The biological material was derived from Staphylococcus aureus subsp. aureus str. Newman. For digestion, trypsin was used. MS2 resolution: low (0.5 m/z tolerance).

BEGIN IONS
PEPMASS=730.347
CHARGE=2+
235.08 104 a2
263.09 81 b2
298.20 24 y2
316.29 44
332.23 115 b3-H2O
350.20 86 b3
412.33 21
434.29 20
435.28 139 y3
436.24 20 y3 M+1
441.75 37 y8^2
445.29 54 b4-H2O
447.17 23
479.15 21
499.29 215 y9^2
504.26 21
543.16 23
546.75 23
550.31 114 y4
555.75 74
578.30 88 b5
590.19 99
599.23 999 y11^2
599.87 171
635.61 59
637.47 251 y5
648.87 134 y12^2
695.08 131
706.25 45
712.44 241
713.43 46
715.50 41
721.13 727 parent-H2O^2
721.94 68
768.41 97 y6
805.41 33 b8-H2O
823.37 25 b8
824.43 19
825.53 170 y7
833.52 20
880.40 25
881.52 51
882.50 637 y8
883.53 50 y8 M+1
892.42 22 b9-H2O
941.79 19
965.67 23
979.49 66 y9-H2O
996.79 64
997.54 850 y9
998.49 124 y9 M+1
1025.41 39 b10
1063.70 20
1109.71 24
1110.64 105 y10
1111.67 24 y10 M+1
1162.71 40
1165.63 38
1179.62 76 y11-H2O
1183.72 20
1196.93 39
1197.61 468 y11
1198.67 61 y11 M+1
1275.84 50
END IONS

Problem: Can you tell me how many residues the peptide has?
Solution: The peptide is 13 residues long.

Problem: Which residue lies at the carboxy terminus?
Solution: Arginine, symbol R.

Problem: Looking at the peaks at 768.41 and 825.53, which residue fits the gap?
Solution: It works out to 57.12, which fits glycine (G) (residue mass 57.02).

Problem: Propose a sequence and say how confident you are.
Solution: YVSIDGGMSDHIR(+10.01)
Confidence: 0.99
Close rivals: -

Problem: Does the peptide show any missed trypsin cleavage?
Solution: Zero missed sites.

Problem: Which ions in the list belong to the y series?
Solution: y2, y3, y4, y5, y6, y7, y8, y9, y10, y11 and y12.

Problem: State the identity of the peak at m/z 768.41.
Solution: m/z 768.41 is y6: the last 6 residues (MSDHIR), charge 1+.